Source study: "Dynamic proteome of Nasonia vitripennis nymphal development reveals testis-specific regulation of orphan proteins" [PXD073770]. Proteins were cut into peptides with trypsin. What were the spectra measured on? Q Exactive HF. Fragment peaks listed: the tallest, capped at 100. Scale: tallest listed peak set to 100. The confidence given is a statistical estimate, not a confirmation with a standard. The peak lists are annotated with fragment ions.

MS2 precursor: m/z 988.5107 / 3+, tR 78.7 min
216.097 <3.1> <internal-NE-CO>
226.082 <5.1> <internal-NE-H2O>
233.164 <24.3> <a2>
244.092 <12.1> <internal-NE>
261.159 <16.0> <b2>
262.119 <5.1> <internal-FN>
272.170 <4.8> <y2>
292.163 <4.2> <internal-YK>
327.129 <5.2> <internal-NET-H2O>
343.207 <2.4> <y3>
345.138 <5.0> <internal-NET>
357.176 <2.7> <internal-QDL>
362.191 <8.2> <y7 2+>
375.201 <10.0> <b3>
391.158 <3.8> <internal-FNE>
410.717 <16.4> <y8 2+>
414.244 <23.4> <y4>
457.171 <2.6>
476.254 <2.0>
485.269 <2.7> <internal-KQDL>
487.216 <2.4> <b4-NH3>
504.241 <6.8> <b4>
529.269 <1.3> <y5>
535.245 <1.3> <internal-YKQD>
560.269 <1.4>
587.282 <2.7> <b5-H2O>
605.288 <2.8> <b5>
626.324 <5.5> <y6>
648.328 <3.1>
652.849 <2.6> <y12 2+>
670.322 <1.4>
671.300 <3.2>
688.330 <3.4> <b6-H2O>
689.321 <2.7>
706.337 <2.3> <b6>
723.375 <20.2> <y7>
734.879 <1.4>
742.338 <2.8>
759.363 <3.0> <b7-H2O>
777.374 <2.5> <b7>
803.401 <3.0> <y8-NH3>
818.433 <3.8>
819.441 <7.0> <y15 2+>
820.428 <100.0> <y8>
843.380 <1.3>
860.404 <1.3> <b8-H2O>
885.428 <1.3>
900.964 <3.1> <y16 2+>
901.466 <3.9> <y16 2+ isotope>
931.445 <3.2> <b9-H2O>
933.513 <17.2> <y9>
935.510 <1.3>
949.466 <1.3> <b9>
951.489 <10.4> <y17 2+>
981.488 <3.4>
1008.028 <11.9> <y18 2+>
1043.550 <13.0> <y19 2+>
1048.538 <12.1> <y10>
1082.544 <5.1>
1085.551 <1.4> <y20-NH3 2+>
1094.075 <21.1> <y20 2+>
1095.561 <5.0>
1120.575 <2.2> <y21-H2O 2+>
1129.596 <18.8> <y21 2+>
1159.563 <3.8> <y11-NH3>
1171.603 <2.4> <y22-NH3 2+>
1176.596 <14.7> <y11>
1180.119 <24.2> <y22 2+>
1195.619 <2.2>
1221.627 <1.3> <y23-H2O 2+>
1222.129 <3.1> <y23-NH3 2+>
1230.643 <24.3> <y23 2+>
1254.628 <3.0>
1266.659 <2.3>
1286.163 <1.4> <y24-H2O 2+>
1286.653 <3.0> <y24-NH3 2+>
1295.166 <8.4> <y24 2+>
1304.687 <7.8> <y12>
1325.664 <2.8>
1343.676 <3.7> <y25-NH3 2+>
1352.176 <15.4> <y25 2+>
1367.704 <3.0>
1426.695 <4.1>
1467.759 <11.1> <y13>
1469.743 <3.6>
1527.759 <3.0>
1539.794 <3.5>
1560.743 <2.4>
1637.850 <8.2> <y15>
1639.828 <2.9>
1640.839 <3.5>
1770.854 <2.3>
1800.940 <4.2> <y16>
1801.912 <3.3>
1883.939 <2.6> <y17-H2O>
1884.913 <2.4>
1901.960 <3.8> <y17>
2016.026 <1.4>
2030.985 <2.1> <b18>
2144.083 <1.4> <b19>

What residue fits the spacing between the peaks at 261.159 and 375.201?
That is a gap of 114.042, so it matches asparagine (N) (residue mass 114.043).

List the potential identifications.
LFNETTATALTYGIYKQDLPPPDAAPR - confident

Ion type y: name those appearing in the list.
y2, y3, y4, y5, y6, y7, y8, y9, y10, y11, y12, y13, y15, y16, y17, y18, y19, y20, y21, y22, y23, y24 and y25.